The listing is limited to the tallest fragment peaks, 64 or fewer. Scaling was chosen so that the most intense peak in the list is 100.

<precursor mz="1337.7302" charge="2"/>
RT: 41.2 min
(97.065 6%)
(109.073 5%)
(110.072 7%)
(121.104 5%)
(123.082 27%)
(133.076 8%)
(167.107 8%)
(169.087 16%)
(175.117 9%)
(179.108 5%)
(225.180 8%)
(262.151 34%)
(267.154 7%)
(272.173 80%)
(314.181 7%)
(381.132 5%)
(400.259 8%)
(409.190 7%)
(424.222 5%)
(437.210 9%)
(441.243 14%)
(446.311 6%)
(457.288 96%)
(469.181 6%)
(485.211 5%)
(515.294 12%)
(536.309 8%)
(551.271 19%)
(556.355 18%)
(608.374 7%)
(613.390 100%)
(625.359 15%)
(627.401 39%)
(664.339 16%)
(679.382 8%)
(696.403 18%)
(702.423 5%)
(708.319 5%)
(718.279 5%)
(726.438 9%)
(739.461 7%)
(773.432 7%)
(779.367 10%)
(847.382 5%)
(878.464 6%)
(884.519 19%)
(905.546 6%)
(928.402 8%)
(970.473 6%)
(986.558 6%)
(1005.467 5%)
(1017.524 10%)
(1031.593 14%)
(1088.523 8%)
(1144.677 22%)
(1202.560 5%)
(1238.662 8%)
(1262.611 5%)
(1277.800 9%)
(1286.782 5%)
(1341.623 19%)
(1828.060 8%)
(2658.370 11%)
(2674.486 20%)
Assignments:
175.117 y1 +R
272.173 y2 +P
400.259 y3 +K
457.288 y4 +G
556.355 y5 +V
627.401 y6 +A
884.519 y9 +SAV
1031.593 y10 +F
1144.677 y11 +L
1828.060 y20
441.243 b4
625.359 b6 +LA
696.403 b7 +A
847.382 b8 +C[Trioxidation]
1088.523 b11 +GLA
1202.560 b13 +GG
424.222 b4-NH3
536.309 b5-H2O
679.382 b7-NH3
Hits:
1. QALQLAAC[Trioxidation]GLAGGSAAVLFSAVAVGKPR: 90%
Mods: trioxidation on C8
Formula: C116H196N34O36S
Calculated mass: 2673.4272 Da
Error: +7.0 ppm
Explained intensity: 44%
Backbone bonds with an ion: 15 of 27
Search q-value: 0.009
Protein: Serine/threonine-protein phosphatase PGAM5, mitochondrial (PGAM5, Q96HS1)
Residues: 5-32
Organism: Homo sapiens
Order not fixed by the main ion series: Q1-Q4, L5-A6, G9-A11, S14-V17, S20-V22

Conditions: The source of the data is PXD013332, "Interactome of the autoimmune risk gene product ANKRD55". The biological source of the sample is Homo sapiens. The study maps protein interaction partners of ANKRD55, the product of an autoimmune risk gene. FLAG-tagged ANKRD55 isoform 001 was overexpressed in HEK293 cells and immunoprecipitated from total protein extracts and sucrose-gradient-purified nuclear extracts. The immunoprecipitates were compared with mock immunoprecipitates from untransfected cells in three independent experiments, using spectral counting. Recorded for this sample: strain: HEK293; material: cells; genotype: overexpression of FLAG-ANKRD55 isoform 001; extract: total protein extract, FLAG immunoprecipitate; method: nanoLC-MS/MS, LTQ Orbitrap XL, DDA CID. Proteolytic enzyme: trypsin. Fragmentation was done with CID.